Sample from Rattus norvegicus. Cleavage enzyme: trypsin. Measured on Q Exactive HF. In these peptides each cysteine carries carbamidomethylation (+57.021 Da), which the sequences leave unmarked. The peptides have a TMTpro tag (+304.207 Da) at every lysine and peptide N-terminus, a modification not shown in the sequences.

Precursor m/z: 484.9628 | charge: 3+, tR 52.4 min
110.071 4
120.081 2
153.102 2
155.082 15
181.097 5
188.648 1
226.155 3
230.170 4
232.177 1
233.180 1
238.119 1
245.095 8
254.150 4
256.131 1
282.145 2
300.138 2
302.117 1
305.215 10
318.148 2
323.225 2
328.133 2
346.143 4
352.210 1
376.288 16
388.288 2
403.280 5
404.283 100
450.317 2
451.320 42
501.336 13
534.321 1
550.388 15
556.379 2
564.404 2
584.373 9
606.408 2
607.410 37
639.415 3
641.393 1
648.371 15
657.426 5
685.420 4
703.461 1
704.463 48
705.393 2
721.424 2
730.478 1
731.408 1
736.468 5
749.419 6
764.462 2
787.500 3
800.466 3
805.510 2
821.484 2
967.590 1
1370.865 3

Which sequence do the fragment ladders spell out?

At charge 3+, a precursor m/z of 484.9628 gives a neutral mass of 1451.867 Da.

y ions, from the C-terminus, starting at water plus a proton (19.018):
y1 451.320: +432.302 = K(+304.21)
y2 550.388: +99.068 = V
y3 607.410: +57.022 = G
y4 704.463: +97.053 = P
y5 805.510: +101.047 = T
The whole peptide (MH+) lies 647.36 above the last y ion, matching a gap that this step does not resolve

The b-ion series, read from the N-terminus, with a start of 1.007 (one proton):
b1 404.283: +403.276 = V with the terminal +304.21
b2 501.336: +97.053 = P
b3 648.371: +147.035 = M(+15.99)
b4 749.419: +101.048 = T

Peptide: VPM(ox)TPGVK | calculated mass: 1451.867 Da.

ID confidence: 0.99
Annotation: 155.082 (int. PG), 238.119 (int. TPG-18), 245.095 (int. PM(ox)), 254.150 (int. PGV), 256.131 (int. TPG), 305.215 (tag ion), 328.133 (int. PM(ox)T-18), 346.143 (int. PM(ox)T), 376.288 (a1), 404.283 (b1), 451.320 (y1), 501.336 (b2), 550.388 (y2), 584.373 (b3-64), 607.410 (y3), 648.371 (b3), 685.420 (b4-64), 704.463 (y4), 721.424 (a4), 731.408 (b4-18), 749.419 (b4), 787.500 (y5-18), 805.510 (y5)